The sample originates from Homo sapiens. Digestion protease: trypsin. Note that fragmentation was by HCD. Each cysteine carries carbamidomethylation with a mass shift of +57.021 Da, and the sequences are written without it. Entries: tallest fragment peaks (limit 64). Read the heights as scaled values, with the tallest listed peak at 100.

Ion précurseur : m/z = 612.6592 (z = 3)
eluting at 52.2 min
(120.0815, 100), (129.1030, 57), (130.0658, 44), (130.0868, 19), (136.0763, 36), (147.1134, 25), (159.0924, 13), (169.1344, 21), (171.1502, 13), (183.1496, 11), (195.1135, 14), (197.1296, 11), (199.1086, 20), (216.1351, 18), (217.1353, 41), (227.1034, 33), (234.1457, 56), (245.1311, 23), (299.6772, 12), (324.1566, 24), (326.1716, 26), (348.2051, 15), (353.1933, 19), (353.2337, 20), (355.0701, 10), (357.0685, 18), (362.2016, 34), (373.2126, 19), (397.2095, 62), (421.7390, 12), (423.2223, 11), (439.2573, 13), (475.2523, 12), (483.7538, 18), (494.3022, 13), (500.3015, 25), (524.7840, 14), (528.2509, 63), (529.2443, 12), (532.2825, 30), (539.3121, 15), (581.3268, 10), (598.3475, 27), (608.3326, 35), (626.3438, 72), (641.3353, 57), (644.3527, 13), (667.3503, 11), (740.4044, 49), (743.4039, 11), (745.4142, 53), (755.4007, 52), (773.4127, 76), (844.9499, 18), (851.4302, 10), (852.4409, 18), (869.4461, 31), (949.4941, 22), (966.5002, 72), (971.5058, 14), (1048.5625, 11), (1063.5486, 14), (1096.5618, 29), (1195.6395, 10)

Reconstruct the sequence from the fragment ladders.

Precursor record: m/z 612.6592 | charge 3+ | neutral mass 1834.956 Da.

The y-ion series, read from the C-terminus, with a start of 19.018 (water plus a proton):
y1 147.1134: +128.0956 = K
y2 234.1457: +87.0323 = S
y3 397.2095: +163.0638 = Y
y4 528.2509: +131.0414 = M
y5 641.3353: +113.0844 = L/I
y6 740.4044: +99.0691 = V
y7 869.4461: +129.0417 = E
y8 966.5002: +97.0541 = P
y9 1063.5486: +97.0484 = P
MH+ exceeds the last y ion by 772.41, corresponding to a gap, not read here

In the b series, reading runs from the N-terminus and begins at a proton (1.007):
b2 245.1311: +244.1238 = possibly F + P, or L/I + M (order not shown)
b4 500.3015: +255.1704 = possibly R + V (order not shown)
b6 773.4127: +273.1112 = possibly C(+57.02) + L/I, or S + W (order not shown)
b 1096.5618: +323.1491 = possibly H + W (order not shown)
b 1195.6395: +99.0777 = V

Combined: {244.1238}{255.1704}{273.1112}PPEVLMYSK. These steps give only the mass of each gap. Mass does not tell L from I, so L stands for either.

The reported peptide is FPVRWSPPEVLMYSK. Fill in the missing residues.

FP accounts for the 244.1238 gap (calc. 244.121).
VR accounts for the 255.1704 gap (calc. 255.170).
WS accounts for the 273.1112 gap (calc. 273.111).
Its calculated mass is 1834.944 Da, and the precursor gives 1834.956.

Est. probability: 99%
Fragment ions: y1 (147.1134), y2 (234.1457), y3 (397.2095), y3^2 (199.1086), y4 (528.2509), y5 (641.3353), y6 (740.4044), y7 (869.4461), y8 (966.5002), y8^2 (483.7538), y9 (1063.5486), y9^2 (532.2825), y14^2 (844.9499), b2 (245.1311), b4 (500.3015), b6 (773.4127), b9 (1096.5618), b10 (1195.6395), y1-H2O (129.1030), y1-NH3 (130.0868), y2-H2O (216.1351), y7-H2O (851.4302), b6-H2O (755.4007), a2 (217.1353), a6 (745.4142), internal PV-CO (169.1344), internal PP (195.1135), internal PV (197.1296), internal PE (227.1034), internal PPE (324.1566), internal PEV (326.1716), internal PVR (353.2337), internal PPEV (423.2223), internal PEVL (439.2573), internal PVRW (539.3121), internal PVRWS (626.3438), internal PPEVLM (667.3503), immonium F (120.0815), immonium Y (136.0763), immonium W (159.0924)